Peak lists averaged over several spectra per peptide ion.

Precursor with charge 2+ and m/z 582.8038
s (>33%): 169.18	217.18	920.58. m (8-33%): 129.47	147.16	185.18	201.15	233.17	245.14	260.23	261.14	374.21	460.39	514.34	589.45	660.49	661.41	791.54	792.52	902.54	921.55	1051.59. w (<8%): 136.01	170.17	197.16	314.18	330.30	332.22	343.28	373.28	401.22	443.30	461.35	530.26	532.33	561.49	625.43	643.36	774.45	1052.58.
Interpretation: LMEMAESLIK, 0.99
Modifications: none | Calculated mass: 1163.5930 Da | Intensity explained: 61% | Cleavages seen: 9 of 9
Interpreted peaks:
217.18: a2
920.58: y8
791.54: y7
660.49: y6
245.14: b2
921.55: y8 13C
460.39: y4
1051.59: y9
147.16: y1
902.54: y8-H2O
661.41: y6 13C
792.52: y7 13C
374.21: b3
589.45: y5
260.23: y2
443.30: y4-NH3
643.36: y6-NH3
373.28: y3
1052.58: y9 13C
461.35: y4 13C

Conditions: Taxon: Zea mays. The technique used to fragment the peptides was HCD. The fragment scans are low resolution (about ±0.5 m/z).